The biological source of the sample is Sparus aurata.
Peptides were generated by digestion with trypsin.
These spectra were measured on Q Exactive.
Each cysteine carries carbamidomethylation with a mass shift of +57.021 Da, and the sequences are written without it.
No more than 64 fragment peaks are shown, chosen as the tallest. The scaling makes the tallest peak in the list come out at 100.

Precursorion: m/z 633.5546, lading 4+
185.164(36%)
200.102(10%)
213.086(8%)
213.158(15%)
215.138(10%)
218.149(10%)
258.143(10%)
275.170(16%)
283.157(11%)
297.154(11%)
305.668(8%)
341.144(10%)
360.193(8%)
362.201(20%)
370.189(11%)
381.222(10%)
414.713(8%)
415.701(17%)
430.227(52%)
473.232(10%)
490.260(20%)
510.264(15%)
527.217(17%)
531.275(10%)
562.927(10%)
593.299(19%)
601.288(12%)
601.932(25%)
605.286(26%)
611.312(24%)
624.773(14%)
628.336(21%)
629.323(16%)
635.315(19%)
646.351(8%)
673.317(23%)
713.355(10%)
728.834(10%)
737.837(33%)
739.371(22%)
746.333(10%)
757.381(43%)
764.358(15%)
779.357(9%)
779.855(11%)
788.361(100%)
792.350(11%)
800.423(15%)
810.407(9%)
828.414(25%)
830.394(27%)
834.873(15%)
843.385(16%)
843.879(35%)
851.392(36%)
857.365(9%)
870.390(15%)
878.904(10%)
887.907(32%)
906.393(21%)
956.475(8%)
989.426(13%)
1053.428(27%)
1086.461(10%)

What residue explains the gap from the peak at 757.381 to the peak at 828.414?
The step is 71.033; alanine (A) has residue mass 71.037 and matches it.

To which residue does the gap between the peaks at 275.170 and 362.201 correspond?
That is a gap of 87.031, so it matches serine (S) (residue mass 87.032).

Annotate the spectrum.
y14^2 at 788.361 | b6 at 757.381 | y15-NH3^2 at 843.879 | y13^2 at 737.837 | y16^2 at 887.907 | y8 at 830.394 | y6 at 605.286 | b7 at 828.414 | b5-H2O at 611.312 | y12^2 at 673.317 | b6-H2O at 739.371 | y4 at 362.201 | y5 at 490.260 | y8^2 at 415.701 | y15-H2O^2 at 843.385 | b5 at 629.323 | y3 at 275.170 | b4-H2O at 510.264 | a7 at 800.423 | y21^4 at 601.288 | b6-H2O^2 at 370.189 | y14-NH3^2 at 779.855 | y5-NH3 at 473.232 | int(QA) at 200.102 | y3-NH3 at 258.143 | int(PQD) at 341.144 | a2 at 215.138 | b3-H2O at 381.222 | y13-H2O^2 at 728.834 | b12-H2O^2 at 713.355 | y2 at 218.149 | y16-H2O^2 at 878.904 | y14-H2O^2 at 779.357 | b7-H2O at 810.407 | b8 at 956.475 | b7^2 at 414.713

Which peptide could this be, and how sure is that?
1. ELRETQAQTETREEPQDQSGAK, probability 0.99